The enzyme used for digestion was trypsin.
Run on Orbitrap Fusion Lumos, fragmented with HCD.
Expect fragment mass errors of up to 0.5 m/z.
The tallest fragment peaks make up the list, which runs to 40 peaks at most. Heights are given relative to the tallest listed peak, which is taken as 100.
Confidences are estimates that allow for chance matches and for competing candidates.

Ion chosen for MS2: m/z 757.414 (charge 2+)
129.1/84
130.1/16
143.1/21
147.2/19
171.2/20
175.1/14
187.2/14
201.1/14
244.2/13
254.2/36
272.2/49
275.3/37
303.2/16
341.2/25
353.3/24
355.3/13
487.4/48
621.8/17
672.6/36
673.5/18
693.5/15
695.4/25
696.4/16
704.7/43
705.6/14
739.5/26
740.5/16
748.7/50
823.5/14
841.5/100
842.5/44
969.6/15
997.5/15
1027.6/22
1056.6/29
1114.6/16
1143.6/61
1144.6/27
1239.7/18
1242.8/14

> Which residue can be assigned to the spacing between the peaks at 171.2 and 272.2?
Between the peaks lies a gap of 101.0, matching threonine (T), for which the residue mass is 101.0.

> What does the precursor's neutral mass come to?
Using (m/z − 1.00728) × 2, the mass is 1512.813 Da.

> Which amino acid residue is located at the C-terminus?
K, that is, lysine.

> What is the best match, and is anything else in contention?
GLTVSSKPAGEPDKK
Confidence: 99%

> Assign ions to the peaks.
y(1) 147.2 | y(2) 275.3 | y(4) 487.4 | y(8) 841.5 | y(9) 969.6 | y(10) 1056.6 | y(11) 1143.6 | y(12) 1242.8 | y(13) 2+ 672.6 | b(2) 171.2 | b(3) 272.2 | b(11) 1027.6 | b(13) 1239.7 | y(1)-H2O 129.1 | b(3)-H2O 254.2 | b(4)-H2O 353.3 | a(2) 143.1 | a(3) 244.2 | y(8)-H2O or b(9)-H2O 823.5 | prec-H2O 2+ 748.7 | y(8) 13C 842.5 | y(11) 13C 1144.6

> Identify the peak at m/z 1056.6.
The m/z 1056.6 peak is y(10), meaning the last 10 residues (SKPAGEPDKK), charge 1+.